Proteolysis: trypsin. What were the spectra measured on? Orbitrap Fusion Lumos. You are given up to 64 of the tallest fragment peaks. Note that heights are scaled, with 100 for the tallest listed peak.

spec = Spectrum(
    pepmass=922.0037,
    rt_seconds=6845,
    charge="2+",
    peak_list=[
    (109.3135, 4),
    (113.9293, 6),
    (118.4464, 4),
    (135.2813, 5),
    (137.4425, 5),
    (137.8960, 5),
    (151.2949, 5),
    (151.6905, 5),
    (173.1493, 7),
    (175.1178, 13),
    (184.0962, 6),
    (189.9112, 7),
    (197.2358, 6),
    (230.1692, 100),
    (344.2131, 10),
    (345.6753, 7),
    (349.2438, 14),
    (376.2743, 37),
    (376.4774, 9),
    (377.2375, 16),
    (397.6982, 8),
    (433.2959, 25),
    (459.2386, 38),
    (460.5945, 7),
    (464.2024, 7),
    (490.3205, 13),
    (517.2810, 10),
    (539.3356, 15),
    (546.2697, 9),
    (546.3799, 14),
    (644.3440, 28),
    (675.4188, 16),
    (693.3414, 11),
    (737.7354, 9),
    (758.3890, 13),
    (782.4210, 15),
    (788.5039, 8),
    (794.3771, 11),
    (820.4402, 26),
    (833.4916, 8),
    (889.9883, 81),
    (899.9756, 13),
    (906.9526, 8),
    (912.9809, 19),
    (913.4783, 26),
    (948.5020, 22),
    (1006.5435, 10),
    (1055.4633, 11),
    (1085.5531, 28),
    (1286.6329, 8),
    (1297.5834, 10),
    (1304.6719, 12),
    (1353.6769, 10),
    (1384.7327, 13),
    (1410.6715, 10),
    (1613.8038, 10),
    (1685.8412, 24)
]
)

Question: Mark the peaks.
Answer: 230.1692 (cleaved tag), 376.2743 (y1), 820.4402 (b5), 913.4783 (precursor-NH3^2), 948.5020 (b6), 377.2375 (b1), 539.3356 (y2), 782.4210 (y4), 349.2438 (a1), 490.3205 (b2), 1304.6719 (b9), 1006.5435 (y6-NH3), 1353.6769 (y9)

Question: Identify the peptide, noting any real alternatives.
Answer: (+229.16)-FLSQDQINEYK(+229.16)
Chance of being right: 0.99
Further peaks fit a co-eluting peptide: (+229.16)-NDSFTTC(+57.02)IELGK(+229.16) [z=2] - 433.2959 (y2), 459.2386 (b2), 546.2697 (b3), 546.3799 (y3), 675.4188 (y4), 693.3414 (b4), 788.5039 (y5), 1055.4633 (b7), 1297.5834 (b9), 1384.7327 (y10), 1410.6715 (b10)